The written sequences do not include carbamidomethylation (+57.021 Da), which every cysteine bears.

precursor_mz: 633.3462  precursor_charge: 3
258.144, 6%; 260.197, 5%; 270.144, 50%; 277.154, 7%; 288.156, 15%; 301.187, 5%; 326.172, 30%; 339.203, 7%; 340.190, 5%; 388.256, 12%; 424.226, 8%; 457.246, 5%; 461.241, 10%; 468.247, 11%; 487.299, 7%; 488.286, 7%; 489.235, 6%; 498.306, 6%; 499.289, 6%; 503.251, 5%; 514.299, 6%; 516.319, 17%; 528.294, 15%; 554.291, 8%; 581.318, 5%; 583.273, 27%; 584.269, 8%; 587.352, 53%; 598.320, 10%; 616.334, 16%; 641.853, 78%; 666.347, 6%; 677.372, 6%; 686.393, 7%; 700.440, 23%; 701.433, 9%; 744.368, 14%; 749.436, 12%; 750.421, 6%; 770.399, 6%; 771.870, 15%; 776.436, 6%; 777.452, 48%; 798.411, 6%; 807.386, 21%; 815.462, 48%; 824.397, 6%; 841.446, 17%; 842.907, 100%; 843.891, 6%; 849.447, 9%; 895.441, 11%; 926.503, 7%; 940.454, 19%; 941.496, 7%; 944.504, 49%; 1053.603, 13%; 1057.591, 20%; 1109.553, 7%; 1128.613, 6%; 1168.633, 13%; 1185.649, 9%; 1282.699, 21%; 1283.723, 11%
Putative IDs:
1. STVLSGAPGALEDIAQQLK | very strong, 99%
PTMs: none
Precursor error: +0.6 ppm
Bonds covered: 13 of 18
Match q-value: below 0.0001
Source protein: Polyketide synthase (MXAN_4528, Q1D3S7)
Location: 727-745
Observed mass: 1897.017 Da
Residues the ladder does not order: S1-V3, L4-G6, L18-K19
Peak annotations:
258.144, 6% int. LSG; 260.197, 5% y2; 270.144, 50% b3-H2O; 277.154, 7% none; 288.156, 15% b3; 301.187, 5% none; 326.172, 30% none; 339.203, 7% int. PGAL; 340.190, 5% none; 388.256, 12% y3; 424.226, 8% none; 457.246, 5% none; 461.241, 10% none; 468.247, 11% int. PGALE; 487.299, 7% none; 488.286, 7% none; 489.235, 6% none; 498.306, 6% y4-H2O; 499.289, 6% y4-NH3; 503.251, 5% none; 514.299, 6% none; 516.319, 17% y4; 528.294, 15% none; 554.291, 8% none; 581.318, 5% none; 583.273, 27% int. PGALED; 584.269, 8% none; 587.352, 53% y5; 598.320, 10% b7-H2O; 616.334, 16% b7; 641.853, 78% y12²⁺; 666.347, 6% none; 677.372, 6% y13²⁺; 686.393, 7% none; 700.440, 23% y6; 701.433, 9% none; 744.368, 14% none; 749.436, 12% none; 750.421, 6% none; 770.399, 6% b9; 771.870, 15% none; 776.436, 6% none; 777.452, 48% none; 798.411, 6% none; 807.386, 21% none; 815.462, 48% y7; 824.397, 6% none; 841.446, 17% b10; 842.907, 100% none; 843.891, 6% none; 849.447, 9% none; 895.441, 11% none; 926.503, 7% y8-H2O; 940.454, 19% none; 941.496, 7% none; 944.504, 49% y8; 1053.603, 13% none; 1057.591, 20% y9; 1109.553, 7% none; 1128.613, 6% none; 1168.633, 13% y11-NH3; 1185.649, 9% y11; 1282.699, 21% y12; 1283.723, 11% none

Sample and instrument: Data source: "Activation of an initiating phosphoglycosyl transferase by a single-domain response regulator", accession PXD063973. The sample was prepared from Myxococcus xanthus DK 1622. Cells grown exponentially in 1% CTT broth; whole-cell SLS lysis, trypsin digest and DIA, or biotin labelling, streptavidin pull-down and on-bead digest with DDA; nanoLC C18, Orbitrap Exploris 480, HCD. Conditions of this sample: strain: DK1622 background; material: cells. Digestion protease: trypsin. Instrument: Orbitrap Exploris 480 (fragmentation by HCD).